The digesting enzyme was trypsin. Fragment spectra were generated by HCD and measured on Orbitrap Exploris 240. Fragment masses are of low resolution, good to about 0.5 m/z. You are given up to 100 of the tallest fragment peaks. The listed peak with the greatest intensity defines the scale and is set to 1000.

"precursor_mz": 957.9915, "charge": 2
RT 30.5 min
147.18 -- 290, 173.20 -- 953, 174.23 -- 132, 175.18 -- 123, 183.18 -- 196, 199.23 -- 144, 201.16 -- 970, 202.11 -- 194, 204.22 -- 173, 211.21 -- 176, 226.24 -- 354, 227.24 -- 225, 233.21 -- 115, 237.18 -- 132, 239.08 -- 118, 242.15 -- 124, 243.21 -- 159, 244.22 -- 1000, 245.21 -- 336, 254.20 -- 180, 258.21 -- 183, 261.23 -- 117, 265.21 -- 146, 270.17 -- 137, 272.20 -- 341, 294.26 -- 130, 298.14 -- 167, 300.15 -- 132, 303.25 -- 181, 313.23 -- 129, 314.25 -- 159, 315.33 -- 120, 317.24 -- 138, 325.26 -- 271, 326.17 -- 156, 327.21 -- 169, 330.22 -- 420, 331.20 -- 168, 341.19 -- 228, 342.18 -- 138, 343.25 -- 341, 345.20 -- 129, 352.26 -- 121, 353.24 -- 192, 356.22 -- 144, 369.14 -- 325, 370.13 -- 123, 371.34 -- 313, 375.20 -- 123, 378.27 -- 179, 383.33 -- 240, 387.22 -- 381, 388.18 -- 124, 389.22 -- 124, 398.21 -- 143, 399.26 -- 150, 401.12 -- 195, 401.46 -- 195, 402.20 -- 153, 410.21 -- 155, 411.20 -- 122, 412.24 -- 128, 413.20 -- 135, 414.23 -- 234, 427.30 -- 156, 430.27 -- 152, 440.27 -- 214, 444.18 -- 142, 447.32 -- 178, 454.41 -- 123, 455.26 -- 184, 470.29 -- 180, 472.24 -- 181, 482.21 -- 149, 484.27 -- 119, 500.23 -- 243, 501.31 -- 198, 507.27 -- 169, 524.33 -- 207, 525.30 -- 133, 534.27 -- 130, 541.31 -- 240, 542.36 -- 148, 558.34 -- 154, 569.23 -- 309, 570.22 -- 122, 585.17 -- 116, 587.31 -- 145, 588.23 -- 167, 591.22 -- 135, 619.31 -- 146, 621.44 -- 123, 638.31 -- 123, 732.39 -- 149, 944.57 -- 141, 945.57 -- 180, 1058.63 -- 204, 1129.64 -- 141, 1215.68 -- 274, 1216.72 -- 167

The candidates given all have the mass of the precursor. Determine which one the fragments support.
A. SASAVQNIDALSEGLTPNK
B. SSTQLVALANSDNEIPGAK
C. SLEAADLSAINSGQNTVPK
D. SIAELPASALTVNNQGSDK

The answer is C, SLEAADLSAINSGQNTVPK. A count of matched b and y ions gives 3 for A, 3 for B, 12 for C and 6 for D.

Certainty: 99%
Annotation: [(244.22, "y(2)+"), (201.16, "b(2)+"), (173.20, "a(2)+"), (330.22, "b(3)+"), (226.24, "y(2)-H2O+"), (343.25, "y(3)+"), (569.23, "b(6)-H2O+"), (147.18, "y(1)+"), (1215.68, "y(12)+"), (325.26, "y(3)-H2O+"), (383.33, "b(4)-H2O+"), (541.31, "y(5)-NH3+"), (183.18, "b(2)-H2O+"), (401.12, "b(4)+"), (472.24, "b(5)+"), (1216.72, "y(12)+ 13C"), (427.30, "y(4)-NH3+"), (558.34, "y(5)+"), (587.31, "b(6)+"), (944.57, "y(9)+"), (570.22, "b(6)-H2O+ 13C")]